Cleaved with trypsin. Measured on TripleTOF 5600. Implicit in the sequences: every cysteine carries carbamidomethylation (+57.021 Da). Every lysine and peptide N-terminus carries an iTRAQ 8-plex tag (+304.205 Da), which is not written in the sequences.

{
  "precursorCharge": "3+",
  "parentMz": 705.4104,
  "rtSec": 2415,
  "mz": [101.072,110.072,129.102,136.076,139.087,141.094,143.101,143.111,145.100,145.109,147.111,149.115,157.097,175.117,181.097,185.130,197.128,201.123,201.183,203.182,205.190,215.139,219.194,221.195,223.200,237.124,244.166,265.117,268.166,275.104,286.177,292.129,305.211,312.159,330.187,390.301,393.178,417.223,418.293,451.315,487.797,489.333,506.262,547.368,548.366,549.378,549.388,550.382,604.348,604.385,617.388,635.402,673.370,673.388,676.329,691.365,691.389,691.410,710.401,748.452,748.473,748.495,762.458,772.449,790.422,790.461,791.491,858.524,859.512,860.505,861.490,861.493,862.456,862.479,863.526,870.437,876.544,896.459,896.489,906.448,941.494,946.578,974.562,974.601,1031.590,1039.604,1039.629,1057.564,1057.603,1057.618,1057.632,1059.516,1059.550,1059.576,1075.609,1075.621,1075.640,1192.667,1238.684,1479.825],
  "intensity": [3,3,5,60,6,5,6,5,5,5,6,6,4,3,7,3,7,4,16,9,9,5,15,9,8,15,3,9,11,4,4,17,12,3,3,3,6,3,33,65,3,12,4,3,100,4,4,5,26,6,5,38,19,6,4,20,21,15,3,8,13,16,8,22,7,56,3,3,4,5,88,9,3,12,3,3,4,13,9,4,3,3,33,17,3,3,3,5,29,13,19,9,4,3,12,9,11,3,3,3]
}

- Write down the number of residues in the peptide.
  It contains 14 residues.

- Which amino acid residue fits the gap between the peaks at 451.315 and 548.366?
  The match is proline (P): gap 97.051, residue mass 97.053.

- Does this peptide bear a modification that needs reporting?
  Nope.

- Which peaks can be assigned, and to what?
  y2 at 548.366; y1 at 451.315; Y immonium at 136.076; b5 at 790.461; y3 at 635.402; b1 at 418.293; b7 at 974.562; b3 at 604.348; b5-H2O at 772.449; b4 at 691.389; int(YQ) at 292.129; y4 at 748.495; int(TY-CO) at 237.124; b8-H2O at 1057.618; b2 at 489.333; whole tag at 305.211; int(ALT-H2O) at 268.166; int(TY) at 265.117; b8 at 1075.621; b6 at 861.493; a5 at 762.458; int(LT-H2O) at 197.128; int(TYQ) at 393.178; b4-H2O at 673.388; int(LT) at 215.139; y3-H2O at 617.388; int(ALT) at 286.177; y5 at 876.544; int(LTYQ) at 506.262; int(LS) at 201.123; y5-NH3 at 859.512; a7 at 946.578; Q immonium at 101.072; y6 at 1039.604; b9 at 1238.684; a1 at 390.301; y5-H2O at 858.524; b11 at 1479.825

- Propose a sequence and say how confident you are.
  LADSVALTYQLSPK
Estimated probability: 99%

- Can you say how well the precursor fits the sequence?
  The expected m/z is 705.4154, making the error -7.1 ppm.